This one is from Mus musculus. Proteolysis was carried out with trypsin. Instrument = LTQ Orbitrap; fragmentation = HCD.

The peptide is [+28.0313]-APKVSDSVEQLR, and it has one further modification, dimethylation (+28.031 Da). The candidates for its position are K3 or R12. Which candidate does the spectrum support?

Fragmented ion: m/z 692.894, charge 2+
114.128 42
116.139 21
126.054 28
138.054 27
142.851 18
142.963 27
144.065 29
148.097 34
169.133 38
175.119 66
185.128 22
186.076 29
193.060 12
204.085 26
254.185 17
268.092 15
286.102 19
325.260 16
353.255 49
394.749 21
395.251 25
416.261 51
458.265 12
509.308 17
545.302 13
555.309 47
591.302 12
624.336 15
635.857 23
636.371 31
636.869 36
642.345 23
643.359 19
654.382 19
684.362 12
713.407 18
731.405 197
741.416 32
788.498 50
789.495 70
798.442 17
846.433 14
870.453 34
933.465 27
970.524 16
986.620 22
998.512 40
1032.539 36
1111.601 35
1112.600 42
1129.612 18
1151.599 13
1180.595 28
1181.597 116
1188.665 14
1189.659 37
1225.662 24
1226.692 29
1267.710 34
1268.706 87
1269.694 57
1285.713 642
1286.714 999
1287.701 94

Localized to K3: [+28.0313]-APK[+28.0313]VSDSVEQLR. Compatible with y1 at 175.119, y3 at 416.261 and y6 at 731.405: K3. Not compatible: R12.

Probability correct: 90%
Fragment annotation: 169.133 [a2], 175.119 [y1], 325.260 [a3], 353.255 [b3], 416.261 [y3], 458.265 [internal K[+28.0313]VSD], 545.302 [y4], 636.371 [b6-H2O], 642.345 [internal PK[+28.0313]VSDS], 643.359 [y11 2+], 654.382 [b6], 731.405 [y6], 741.416 [b7], 846.433 [y7], 933.465 [y8], 1032.539 [y9], 1188.665 [y10], 1267.710 [y11-H2O], 1285.713 [y11], 1286.714 [y11 13C]